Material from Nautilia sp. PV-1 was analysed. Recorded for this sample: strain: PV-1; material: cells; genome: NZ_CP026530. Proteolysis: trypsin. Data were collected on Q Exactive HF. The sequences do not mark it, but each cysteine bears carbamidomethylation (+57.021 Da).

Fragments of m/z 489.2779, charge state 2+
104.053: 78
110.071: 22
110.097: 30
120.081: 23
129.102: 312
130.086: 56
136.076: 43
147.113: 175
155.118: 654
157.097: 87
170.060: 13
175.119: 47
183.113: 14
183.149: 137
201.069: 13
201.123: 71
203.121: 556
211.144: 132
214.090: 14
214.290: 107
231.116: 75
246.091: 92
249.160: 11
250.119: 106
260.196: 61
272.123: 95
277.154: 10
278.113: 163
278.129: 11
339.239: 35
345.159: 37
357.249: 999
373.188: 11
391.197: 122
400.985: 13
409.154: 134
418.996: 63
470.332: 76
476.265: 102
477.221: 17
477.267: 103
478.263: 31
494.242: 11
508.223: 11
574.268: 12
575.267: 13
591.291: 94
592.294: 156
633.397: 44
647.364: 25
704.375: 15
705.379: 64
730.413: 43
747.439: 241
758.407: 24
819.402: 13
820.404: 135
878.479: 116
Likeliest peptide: VMNYIPIK (confidence 99%)
Mods: none
Calculated monoisotopic mass: 976.5416 Da
Matched intensity: 65%
Bond coverage: 7 of 7
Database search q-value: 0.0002
Order taken from the database: none
Fragment annotation: 147.113 [y1]; 260.196 [y2]; 357.249 [y3]; 470.332 [y4]; 633.397 [y5]; 747.439 [y6]; 878.479 [y7]; 231.116 [b2]; 345.159 [b3]; 508.223 [b4]; 129.102 [y1-H2O]; 130.086 [y1-NH3]; 339.239 [y3-H2O]; 730.413 [y6-NH3]; 203.121 [a2]; 183.149 [int IP-CO]; 211.144 [int IP]; 246.091 [int MN]; 249.160 [int YI-CO]; 250.119 [int NY-CO]; 277.154 [int YI]; 278.113 [int NY]; 391.197 [int NYI]; 409.154 [int MNY]; 104.053 [M immonium]; 136.076 [Y immonium]